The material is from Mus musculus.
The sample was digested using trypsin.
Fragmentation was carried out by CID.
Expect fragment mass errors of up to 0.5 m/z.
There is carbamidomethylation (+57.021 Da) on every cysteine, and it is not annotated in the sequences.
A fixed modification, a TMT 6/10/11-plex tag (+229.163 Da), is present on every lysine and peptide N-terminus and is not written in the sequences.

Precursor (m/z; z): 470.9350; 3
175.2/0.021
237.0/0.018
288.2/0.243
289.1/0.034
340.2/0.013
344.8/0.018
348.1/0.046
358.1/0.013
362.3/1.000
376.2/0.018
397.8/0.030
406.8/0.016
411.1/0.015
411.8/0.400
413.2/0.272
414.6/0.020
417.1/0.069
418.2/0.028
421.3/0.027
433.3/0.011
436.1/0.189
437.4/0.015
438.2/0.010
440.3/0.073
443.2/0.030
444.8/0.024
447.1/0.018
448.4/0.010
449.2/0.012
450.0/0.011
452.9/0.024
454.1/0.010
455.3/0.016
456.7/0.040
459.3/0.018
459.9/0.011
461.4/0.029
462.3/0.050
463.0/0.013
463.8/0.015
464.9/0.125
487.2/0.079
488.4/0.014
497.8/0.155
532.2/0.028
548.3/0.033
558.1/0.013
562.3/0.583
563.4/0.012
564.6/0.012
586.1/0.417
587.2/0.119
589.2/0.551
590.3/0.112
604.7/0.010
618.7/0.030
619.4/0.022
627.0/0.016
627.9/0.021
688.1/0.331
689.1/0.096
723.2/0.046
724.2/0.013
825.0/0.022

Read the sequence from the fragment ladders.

The precursor sits at m/z 470.9350 with charge 3+, so the neutral mass is 1409.783 Da.

y series, C-terminal residue first, counted from water plus a proton (19.018):
y1 175.2: +156.2 = R
y2 288.2: +113.0 = L/I
y3 417.1: +128.9 = E
y4 532.2: +115.1 = D
y5 589.2: +57.0 = G
y6 688.1: +98.9 = V
Last y ion to MH+: 722.7 = a gap, not read here

From the N-terminus, the b series, with one proton (1.007) as its origin:
b? 487.2: +486.2 = a gap that fits A + W, or C(+57.02) + P, or E + Q, or R + T, after taking off the terminal +229.16 (order open)
b? 586.1: +98.9 = V
b? 723.2: +137.1 = H

Reading, N- to C-terminus: <gap 486.2>VHVGDELR (unresolved stretches are given as masses). Mass does not tell L from I, so L stands for either.

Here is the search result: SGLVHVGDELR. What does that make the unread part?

Gap 486.2 -> (tmt)-SGL (486.300)
Whole peptide: calculated 1409.783 Da, measured 1409.783.

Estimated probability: 99%
Annotated peaks: 175.2 is y1, 288.2 is y2, 362.3 is b5^2, 411.8 is b6^2, 413.2 is y7^2, 417.1 is y3, 440.3 is b7^2, 464.9 is prec-H2O^3, 487.2 is b3, 488.4 is b3 M+1, 497.8 is b8^2, 532.2 is y4, 562.3 is b9^2, 586.1 is b4, 587.2 is b4 M+1, 589.2 is y5, 590.3 is y5 M+1, 618.7 is b10^2, 688.1 is y6, 689.1 is y6 M+1, 723.2 is b5, 724.2 is b5 M+1